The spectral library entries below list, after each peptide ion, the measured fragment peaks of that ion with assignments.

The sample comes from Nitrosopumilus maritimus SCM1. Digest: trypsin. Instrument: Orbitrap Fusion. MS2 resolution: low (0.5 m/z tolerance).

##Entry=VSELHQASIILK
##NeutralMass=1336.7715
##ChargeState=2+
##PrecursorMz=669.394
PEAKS
129.09 1000 = y1-H2O
199.19 617
298.17 559 = b3-H2O
806.47 519
562.30 503
675.39 441
947.52 425 = b9-H2O
147.09 425 = y1
690.48 405
1111.57 368
455.34 346 = y8 2+
676.38 345
875.55 337
227.15 321
173.12 303
415.24 284
909.59 276 = y8
819.43 271
284.14 271
661.35 271
1210.69 255
1079.64 252
567.41 250
260.24 249 = y2
660.40 245 = precursor-H2O 2+
291.13 241
948.60 240 = b9-H2O isotope
302.21 234
906.46 233
949.58 231
187.12 227 = b2
445.25 225
1112.65 224
346.13 224
905.51 221
831.47 220
201.15 218
494.32 217
471.17 217
185.15 210
772.60 209 = y7
364.15 208
433.26 207
553.29 201
230.15 200
660.83 200
812.24 199
616.33 197
563.17 197
527.42 197
235.11 194
243.18 191 = y2-NH3
130.11 189
705.38 189
572.35 188
1078.62 186 = b10
708.51 179
765.39 179 = b7
807.42 178
297.08 176
399.18 175
923.51 172
882.42 167
487.34 165
//
Chance of being right: 0.99

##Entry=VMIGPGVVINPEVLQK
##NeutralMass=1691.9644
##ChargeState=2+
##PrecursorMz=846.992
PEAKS
1039.69 1000 = y9
1247.70 791
940.61 663 = y8
713.48 625 = y6
1292.83 581 = y12
827.53 565 = y7
231.13 542 = b2
1248.67 486
1349.80 478 = y13
646.98 371 = y12 2+
647.46 323
203.14 312 = a2
1040.68 291 = y9 isotope
675.42 255 = y13 2+
1350.79 250 = y13 isotope
1293.82 227 = y12 isotope
941.61 225 = y8 isotope
155.13 223
388.32 217 = y3
274.14 216
410.24 201
283.22 196
838.49 183
311.24 179
1138.72 178 = y10
200.13 177
1195.79 170 = y11
428.20 161
523.42 159
675.92 148
837.93 147 = precursor-H2O 2+
828.43 146 = y7 isotope
547.33 144
401.26 139 = b4
714.47 132 = y6 isotope
254.16 130
654.35 128 = b7
396.32 124
353.22 121
732.46 118
553.34 110
1462.90 109 = y14
424.27 109
446.24 109
1318.74 109
731.98 104 = y14 2+
1465.74 101
1150.59 101
159.06 95
753.47 93 = b8
637.38 91
147.14 89 = y1
325.21 88
1279.65 83
487.40 83 = y4
228.19 83
1149.55 82
624.43 81
1139.63 80 = y10 isotope
555.33 78 = b6
212.10 76
1002.53 75
1196.74 75 = y11 isotope
275.23 75 = y2
//
Chance of being right: 0.99

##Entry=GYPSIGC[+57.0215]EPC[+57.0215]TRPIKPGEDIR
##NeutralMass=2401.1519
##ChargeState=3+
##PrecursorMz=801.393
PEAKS
728.49 1000 = y19 3+
728.07 527
943.52 443
728.92 409
943.04 393 = y16 2+
288.27 392 = y2
944.00 294
1092.10 262
948.51 219
1000.06 213
1044.04 196
999.63 181 = y17 2+
1043.64 176
1170.64 170
1091.58 163 = y19 2+
1092.58 161
193.10 148 = a2
1000.51 140
769.98 138 = y13 2+
1043.04 136 = y18 2+
948.03 118
944.47 110
770.46 107
185.05 107
948.96 104
770.96 93
793.40 86
914.98 80
1007.55 78 = y9-NH3
667.18 74
646.36 64
722.46 64
579.85 63
914.49 62 = y15 2+
1370.69 60
289.24 59
507.33 59
1181.57 56
784.41 54
233.11 53
157.06 52 = y1-H2O
915.47 51
686.47 51 = y6
303.27 50
280.14 50
500.28 49 = b5-H2O
834.99 48
1269.74 47
421.16 46
175.10 46 = y1
259.05 46
753.42 46
201.06 46
1044.59 46
316.09 45
387.16 45 = b4-H2O
1068.49 44
1000.98 43
1058.01 42 = b19 2+
1049.05 42 = b19-H2O 2+
1093.08 42
173.14 41
1069.50 41
270.17 40 = y2-H2O
//
Chance of being right: 0.99